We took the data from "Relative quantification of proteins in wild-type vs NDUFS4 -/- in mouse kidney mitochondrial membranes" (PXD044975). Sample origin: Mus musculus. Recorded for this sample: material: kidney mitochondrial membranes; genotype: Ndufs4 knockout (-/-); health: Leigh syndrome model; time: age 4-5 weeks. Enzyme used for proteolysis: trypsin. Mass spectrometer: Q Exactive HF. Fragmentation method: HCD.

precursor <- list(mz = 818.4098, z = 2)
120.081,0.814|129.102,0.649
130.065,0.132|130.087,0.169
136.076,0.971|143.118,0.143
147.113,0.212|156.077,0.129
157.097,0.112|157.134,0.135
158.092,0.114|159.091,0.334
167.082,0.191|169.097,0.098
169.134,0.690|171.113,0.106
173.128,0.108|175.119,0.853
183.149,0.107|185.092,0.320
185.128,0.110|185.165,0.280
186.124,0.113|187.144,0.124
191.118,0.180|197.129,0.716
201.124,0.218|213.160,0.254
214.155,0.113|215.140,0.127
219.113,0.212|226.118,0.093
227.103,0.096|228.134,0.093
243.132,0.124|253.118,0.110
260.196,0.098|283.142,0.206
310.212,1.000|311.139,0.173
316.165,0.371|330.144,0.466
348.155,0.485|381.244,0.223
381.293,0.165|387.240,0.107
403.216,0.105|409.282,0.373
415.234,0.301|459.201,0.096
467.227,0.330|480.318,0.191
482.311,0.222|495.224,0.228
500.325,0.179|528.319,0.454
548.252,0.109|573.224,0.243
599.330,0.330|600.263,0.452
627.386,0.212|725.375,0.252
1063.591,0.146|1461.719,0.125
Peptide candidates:
1. ADRDDYVIIVWDR, probability 90%
Elemental formula: C73H110N20O23
Calculated mass: 1634.8053 Da
Mass error: -0.1 ppm
Matched intensity: 18%
Stretches of unproven order: A1-D2, R3-D5, Y6-D12
Peak identities:
- 136.076: immonium Y
- 158.092: y1-NH3
- 159.091: immonium W
- 175.119: y1
- 459.201: y3-NH3
- 573.224: b5
- 725.375: y11++
- 1063.591: y8
- 1461.719: b12